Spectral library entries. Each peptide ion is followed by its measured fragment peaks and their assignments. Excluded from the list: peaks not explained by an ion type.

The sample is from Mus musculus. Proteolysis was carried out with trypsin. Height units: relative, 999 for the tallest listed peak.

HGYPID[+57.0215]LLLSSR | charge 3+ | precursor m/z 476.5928
110.072  156 imm H; 112.087  34 imm R-NH3; 136.076  92 imm Y
158.092  91 y1-NH3; 173.128  42 internal LS-CO; 175.119  273 y1
195.088  119 b2; 199.180  100 internal LL-CO; 201.122  47 internal LS
227.174  59 internal LL; 228.104  43 b4(2+); 231.637  28 y4(2+)
245.125  79 y2-NH3; 258.145  137 internal ID[+57.0215]-CO; 262.151  62 y2
284.647  32 b5(2+); 286.138  63 internal ID[+57.0215]; 331.173  29 y3-H2O
332.156  89 y3-NH3; 340.140  134 b3-H2O; 349.182  453 y3
358.150  577 b3; 370.671  240 b6(2+); 383.192  72 internal PID[+57.0215]
399.225  27 internal ID[+57.0215]L; 427.216  30 b7(2+); 444.254  55 y4-H2O
445.242  62 y4-NH3; 455.203  197 b4; 462.267  999 y4
540.293  109 b9(2+); 550.280  26 b5-H2O; 568.287  799 b5
575.351  788 y5; 688.435  399 y6; 712.340  60 a6
740.335  576 b6; 853.419  257 b7; 860.483  187 y7
966.496  51 b8
Chance of being right: 0.90

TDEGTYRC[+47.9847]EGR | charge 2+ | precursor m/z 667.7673
102.056  46 imm E; 136.076  45 imm Y; 158.092  25 y1-NH3
175.119  216 y1; 189.087  127 a2; 199.071  24 b2-H2O
217.082  302 b2; 232.140  999 y2; 245.076  49 internal DE
328.117  29 b3-H2O; 343.173  59 y3-H2O; 346.126  42 b3
361.183  325 y3; 403.149  31 b4; 416.178  33 y6(2+)
466.703  24 y7(2+); 478.244  23 internal GTYR; 486.199  76 y8-H2O(2+)
495.210  55 y8(2+); 512.175  76 y4; 550.721  44 y9-H2O(2+)
805.346  58 b7-H2O; 823.357  142 b7; 831.341  252 y6
932.384  99 y7; 971.408  35 y8-H2O; 989.410  256 y8
1085.392  27 b9-H2O; 1118.452  128 y9
Chance of being right: 0.90